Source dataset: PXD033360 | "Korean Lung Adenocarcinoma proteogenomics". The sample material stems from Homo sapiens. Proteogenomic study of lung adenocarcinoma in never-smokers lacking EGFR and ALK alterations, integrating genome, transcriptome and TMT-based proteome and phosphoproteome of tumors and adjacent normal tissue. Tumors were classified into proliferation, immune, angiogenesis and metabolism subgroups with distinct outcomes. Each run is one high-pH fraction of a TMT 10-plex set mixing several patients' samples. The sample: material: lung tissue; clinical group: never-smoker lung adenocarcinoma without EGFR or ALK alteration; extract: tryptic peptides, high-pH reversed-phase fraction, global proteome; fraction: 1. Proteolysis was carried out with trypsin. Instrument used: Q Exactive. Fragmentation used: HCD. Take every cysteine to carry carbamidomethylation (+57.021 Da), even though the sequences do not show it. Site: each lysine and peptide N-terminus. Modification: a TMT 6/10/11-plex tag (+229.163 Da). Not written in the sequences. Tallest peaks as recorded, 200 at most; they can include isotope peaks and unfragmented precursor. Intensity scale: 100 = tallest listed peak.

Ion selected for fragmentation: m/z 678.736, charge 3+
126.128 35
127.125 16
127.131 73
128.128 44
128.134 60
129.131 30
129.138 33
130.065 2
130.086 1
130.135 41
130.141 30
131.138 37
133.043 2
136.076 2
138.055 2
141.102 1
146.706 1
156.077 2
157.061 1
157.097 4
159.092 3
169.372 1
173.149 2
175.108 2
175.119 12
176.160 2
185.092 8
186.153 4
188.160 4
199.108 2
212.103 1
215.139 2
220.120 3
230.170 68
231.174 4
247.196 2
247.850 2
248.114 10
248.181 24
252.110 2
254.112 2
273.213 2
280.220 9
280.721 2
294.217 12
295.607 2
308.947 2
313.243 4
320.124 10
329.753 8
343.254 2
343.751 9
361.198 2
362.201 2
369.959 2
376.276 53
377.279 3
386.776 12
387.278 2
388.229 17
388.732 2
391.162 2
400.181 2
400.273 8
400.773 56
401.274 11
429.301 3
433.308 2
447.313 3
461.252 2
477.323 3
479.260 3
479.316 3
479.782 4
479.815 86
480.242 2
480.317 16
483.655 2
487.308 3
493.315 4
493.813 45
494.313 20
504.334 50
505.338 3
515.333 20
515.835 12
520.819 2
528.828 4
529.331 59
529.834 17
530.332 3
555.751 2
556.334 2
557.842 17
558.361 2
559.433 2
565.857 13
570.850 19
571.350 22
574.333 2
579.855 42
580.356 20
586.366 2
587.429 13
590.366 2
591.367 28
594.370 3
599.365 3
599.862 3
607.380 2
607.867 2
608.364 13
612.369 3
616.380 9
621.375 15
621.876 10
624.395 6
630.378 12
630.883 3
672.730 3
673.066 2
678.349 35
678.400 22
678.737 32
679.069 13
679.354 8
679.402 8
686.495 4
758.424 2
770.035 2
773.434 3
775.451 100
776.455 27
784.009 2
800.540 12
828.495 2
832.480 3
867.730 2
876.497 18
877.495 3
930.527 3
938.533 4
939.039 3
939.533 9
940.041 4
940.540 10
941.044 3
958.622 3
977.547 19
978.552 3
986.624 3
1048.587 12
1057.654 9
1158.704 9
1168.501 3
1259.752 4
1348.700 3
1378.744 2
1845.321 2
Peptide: KVNWATTPSSQK
Confidence in the match: very high, 99%
Other candidates: none
Theoretical neutral mass: 2033.1878 Da; Share of listed intensity explained: 71%; Cleavages seen: 10 of 11; Termini: one end was not made by the enzyme; Order taken from the database: P8-S9
Peak labels:
376.28 y1+
504.33 y2+
591.37 y3+
775.45 y5+
388.23 y5++
876.50 y6+
977.55 y7+
1048.59 y8+
1348.70 y10+
587.43 b1+
294.22 b1++
686.50 b2+
343.75 b2++
800.54 b3+
400.77 b3++
986.62 b4+
493.81 b4++
1057.65 b5+
529.33 b5++
1158.70 b6+
579.86 b6++
1259.75 b7+
630.38 b7++
487.31 y2-NH3+
758.42 y5-NH3+
520.82 b5-NH3++
570.85 b6-H2O++
621.38 b7-H2O++
559.43 a1+
958.62 a4+
672.73 precursor-H2O+++
678.74 precursor+++
157.10 PS-CO internal
185.09 PS internal
199.11 TP internal
400.18 PSSQ internal
159.09 imm(W)
230.17 cleaved tag
126.13 tag reporter
127.13 tag reporter
127.13 tag reporter
128.13 tag reporter
128.13 tag reporter
129.13 tag reporter
129.14 tag reporter
130.14 tag reporter
130.14 tag reporter
131.14 tag reporter
231.17 cleaved tag isotope
377.28 y1+ isotope
388.73 y5++ isotope
401.27 b3++ isotope
494.31 b4++ isotope
505.34 y2+ isotope
529.83 b5++ isotope
530.33 b5++ 2nd isotope
571.35 b6-H2O++ isotope
580.36 b6++ isotope
621.88 b7-H2O++ isotope
630.88 b7++ isotope
673.07 precursor-H2O+++ isotope
679.07 precursor+++ isotope
679.40 precursor+++ 2nd isotope
776.46 y5+ isotope
877.50 y6+ isotope
978.55 y7+ isotope